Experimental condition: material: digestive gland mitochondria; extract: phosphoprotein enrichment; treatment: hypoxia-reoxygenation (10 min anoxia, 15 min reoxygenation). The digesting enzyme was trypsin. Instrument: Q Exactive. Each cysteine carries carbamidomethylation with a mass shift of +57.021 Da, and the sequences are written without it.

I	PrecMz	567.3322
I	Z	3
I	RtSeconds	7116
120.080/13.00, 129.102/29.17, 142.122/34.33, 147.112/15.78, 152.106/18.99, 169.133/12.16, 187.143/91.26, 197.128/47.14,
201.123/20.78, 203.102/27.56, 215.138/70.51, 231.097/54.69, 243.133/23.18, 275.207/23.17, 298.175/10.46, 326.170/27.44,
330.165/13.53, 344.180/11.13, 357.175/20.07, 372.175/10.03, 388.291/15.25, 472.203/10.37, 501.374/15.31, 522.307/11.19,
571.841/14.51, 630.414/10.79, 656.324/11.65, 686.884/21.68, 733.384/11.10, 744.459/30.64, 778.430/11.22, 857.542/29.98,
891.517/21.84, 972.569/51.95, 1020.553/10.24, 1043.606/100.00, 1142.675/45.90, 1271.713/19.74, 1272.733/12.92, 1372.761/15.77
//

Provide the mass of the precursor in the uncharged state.
It is 1698.975 Da, since (m/z − 1.00728) × 3 gives that value.

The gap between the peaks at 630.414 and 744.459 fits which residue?
The gap amounts to 114.045; the matching residue is asparagine (N) at residue mass 114.043.

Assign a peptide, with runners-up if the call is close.
#1 LTLTEVADLNELLKK (confidence 99%)

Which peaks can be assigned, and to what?
129.102 -> y1-18; 147.112 -> y1; 187.143 -> a2; 197.128 -> b2-18; 203.102 -> internal-TE-28; 215.138 -> b2; 231.097 -> internal-TE; 243.133 -> internal-EL; 275.207 -> y2; 326.170 -> internal-LTE-18; 330.165 -> internal-TEV; 344.180 -> internal-LTE; 357.175 -> internal-LNE; 388.291 -> y3; 472.203 -> internal-DLNE; 501.374 -> y4; 522.307 -> y9^2+; 571.841 -> y10^2+; 630.414 -> y5; 686.884 -> y12^2+; 744.459 -> y6; 857.542 -> y7; 972.569 -> y8; 1043.606 -> y9; 1142.675 -> y10; 1271.713 -> y11; 1372.761 -> y12

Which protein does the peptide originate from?
Large ribosomal subunit protein bL12m (MEDL_32114, A0A8S3SKF7), residues 67 to 81; it is shared, with other genes numbering 1.

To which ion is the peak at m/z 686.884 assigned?
The peak at m/z 686.884 is assigned to y12^2+, which represents the last 12 residues (TEVADLNELLKK), charge 2+.

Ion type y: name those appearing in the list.
y1, y2, y3, y4, y5, y6, y7, y8, y9, y10, y11 and y12.

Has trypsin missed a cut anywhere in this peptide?
1: after K14.